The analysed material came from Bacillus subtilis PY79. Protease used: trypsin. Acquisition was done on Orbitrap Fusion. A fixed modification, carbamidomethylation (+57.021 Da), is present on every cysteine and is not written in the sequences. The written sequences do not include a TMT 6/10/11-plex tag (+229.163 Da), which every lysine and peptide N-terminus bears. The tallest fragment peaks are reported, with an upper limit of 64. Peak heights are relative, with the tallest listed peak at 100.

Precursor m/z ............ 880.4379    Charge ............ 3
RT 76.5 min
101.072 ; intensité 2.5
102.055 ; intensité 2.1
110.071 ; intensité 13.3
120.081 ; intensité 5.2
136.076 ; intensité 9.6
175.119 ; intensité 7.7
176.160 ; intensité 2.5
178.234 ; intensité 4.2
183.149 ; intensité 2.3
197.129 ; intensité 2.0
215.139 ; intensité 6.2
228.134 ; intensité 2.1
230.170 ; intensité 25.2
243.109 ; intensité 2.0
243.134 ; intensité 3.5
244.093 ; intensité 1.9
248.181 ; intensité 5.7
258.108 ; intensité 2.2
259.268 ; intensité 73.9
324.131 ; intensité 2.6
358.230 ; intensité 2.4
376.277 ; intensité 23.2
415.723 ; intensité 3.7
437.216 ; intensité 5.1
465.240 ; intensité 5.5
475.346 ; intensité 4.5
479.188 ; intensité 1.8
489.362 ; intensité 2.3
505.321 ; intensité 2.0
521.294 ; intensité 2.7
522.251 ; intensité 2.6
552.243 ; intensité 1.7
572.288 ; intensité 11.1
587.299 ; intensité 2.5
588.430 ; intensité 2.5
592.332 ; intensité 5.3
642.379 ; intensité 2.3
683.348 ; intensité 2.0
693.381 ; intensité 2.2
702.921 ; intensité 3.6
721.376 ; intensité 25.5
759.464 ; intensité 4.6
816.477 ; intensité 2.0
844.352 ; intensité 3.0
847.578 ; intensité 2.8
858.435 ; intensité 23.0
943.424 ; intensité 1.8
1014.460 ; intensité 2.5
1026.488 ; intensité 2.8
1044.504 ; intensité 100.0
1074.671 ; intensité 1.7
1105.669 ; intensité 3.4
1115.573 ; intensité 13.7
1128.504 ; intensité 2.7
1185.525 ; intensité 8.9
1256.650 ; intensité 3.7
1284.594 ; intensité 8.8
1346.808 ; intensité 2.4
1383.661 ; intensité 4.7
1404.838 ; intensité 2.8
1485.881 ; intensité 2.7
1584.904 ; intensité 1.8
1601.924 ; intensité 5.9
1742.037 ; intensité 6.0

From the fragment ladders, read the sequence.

Neutral precursor mass: 2638.292 Da, from m/z 880.4379 at charge 3+.

From a start of water plus a proton (19.018), the y ions read from the C-terminal end:
y1 175.119: +156.101 = R
y3 437.216: +262.097 = a gap that may be D + F, or M + M (this step gives no order)
y4 552.243: +115.027 = D
y6 844.352: +292.109 = a gap that may be E + Y (this step gives no order)
y7 943.424: +99.072 = V
y8 1014.460: +71.036 = A
y9 1128.504: +114.044 = N
y10 1185.525: +57.021 = G
y11 1284.594: +99.069 = V
y12 1383.661: +99.067 = V
Intact peptide (MH+) less the final y ion: 1255.64 = an unassigned stretch

b series, read from the N-terminus, starting from a proton (1.007):
b1 358.230: +357.223 = Q with the terminal +229.16
b2 521.294: +163.064 = Y
b3 592.332: +71.038 = A
b4 721.376: +129.044 = E
b5 858.435: +137.059 = H
b 1044.504: +186.069 = a gap that may be W, or A + D, or E + G (this step gives no order)
b 1256.650: +212.146 = a gap that may be L/I + V (this step gives no order)

Reading, N- to C-terminus: QYAEH<186.069><212.146>VVGNAV<292.109>D<262.097>R (unresolved stretches are given as masses).

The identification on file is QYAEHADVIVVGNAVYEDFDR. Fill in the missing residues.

AD weighs 186.064, for the gap of 186.069.
VI weighs 212.152, for the gap of 212.146.
YE weighs 292.106, for the gap of 292.109.
FD weighs 262.095, for the gap of 262.097.
Total: 2638.287 Da calculated, 2638.292 Da from the precursor.

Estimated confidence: 0.99
Annotation: immonium Q = 101.072; immonium E = 102.055; immonium H = 110.071; immonium F = 120.081; immonium Y = 136.076; y1 = 175.119; cleaved tag = 230.170; int(GNA) = 243.109; int(HAD) = 324.131; b1 = 358.230; y3 = 437.216; b6(2+) = 465.240; b2 = 521.294; y4 = 552.243; b8(2+) = 572.288; b3 = 592.332; a4 = 693.381; b4 = 721.376; y6 = 844.352; b5 = 858.435; y7 = 943.424; y8 = 1014.460; b7-H2O = 1026.488; b7 = 1044.504; y9 = 1128.504; y10 = 1185.525; b9 = 1256.650; y11 = 1284.594; y12 = 1383.661